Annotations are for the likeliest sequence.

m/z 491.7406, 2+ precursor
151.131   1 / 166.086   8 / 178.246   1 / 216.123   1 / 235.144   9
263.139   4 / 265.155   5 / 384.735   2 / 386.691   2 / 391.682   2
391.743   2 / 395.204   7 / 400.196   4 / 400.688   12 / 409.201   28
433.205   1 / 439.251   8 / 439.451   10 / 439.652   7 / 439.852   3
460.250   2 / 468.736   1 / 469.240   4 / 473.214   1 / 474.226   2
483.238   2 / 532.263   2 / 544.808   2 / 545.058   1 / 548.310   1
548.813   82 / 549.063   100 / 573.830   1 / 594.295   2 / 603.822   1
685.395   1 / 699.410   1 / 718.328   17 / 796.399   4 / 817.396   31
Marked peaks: y_1 +F at 166.086; y_2 +V at 265.155; b_5 at 532.263; b_7 +GE at 718.328; b_8 +V at 817.396; b_8^2 at 409.201; y_4-H2O at 433.205; b_8-H2O^2 at 400.196; b_8-NH3^2 at 400.688
Ranking: {"GRGNFGEVF": "high, 90%"}
Monoisotopic mass: 981.4668 Da; Precursor mass error: -0.2 ppm; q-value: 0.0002; Taxon: Homo sapiens; Precursor neutral mass: 981.467 Da; Order taken from the database: G1-F5, G6-E7

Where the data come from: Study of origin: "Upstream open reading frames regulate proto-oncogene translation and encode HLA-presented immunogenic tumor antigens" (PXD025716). Taxon: Homo sapiens. Recorded for this sample: material: CD34-enriched hematopoietic progenitor cells from mobilized blood; clinical group: benign (no hematological malignancy); extract: HLA class I peptides (W6/32 immunoaffinity); method: nano-LC-MS/MS, Orbitrap Fusion Lumos, CID, positive. Digestion: none; peptides measured without protease treatment. Tandem mass spectra were obtained by CID.